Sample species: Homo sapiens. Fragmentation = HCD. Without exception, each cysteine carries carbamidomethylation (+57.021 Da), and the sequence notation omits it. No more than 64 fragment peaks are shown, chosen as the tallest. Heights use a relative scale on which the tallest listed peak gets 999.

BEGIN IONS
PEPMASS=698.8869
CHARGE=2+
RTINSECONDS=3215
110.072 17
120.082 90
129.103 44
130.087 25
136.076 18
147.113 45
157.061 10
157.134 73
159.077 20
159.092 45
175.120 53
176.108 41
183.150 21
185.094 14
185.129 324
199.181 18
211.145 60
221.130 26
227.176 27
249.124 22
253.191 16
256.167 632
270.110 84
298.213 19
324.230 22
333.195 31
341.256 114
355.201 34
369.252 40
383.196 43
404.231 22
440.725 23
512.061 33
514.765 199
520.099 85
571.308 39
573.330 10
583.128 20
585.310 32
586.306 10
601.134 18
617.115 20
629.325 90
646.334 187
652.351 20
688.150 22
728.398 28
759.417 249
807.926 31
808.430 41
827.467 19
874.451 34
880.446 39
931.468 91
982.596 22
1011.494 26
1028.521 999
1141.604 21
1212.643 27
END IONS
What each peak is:
- 175.12: y1
- 646.33: y5
- 759.42: y6
- 874.45: y7
- 931.47: y8
- 1028.52: y9
- 514.77: y9^2
- 1141.60: y10
- 571.31: y10^2
- 1212.64: y11
- 185.13: b2
- 256.17: b3
- 369.25: b4
- 1011.49: y9-NH3
- 157.13: a2
- 341.26: a4
- 183.15: internal-LP-CO
- 185.09: internal-PS
- 211.15: internal-LP
- 270.11: internal-PGD
- 383.20: internal-LPGD
- 159.09: immonium W
Candidates:
#1 LAALPGDLPSWTR, probability 99%
Precursor mass error: +5.9 ppm | From protein: Leucine-rich repeats and immunoglobulin-like domains protein 1 (LRIG1, Q96JA1) | Species: Homo sapiens | Precursor neutral mass: 1395.759 Da | Order taken from the database: L1-A2, P9-T12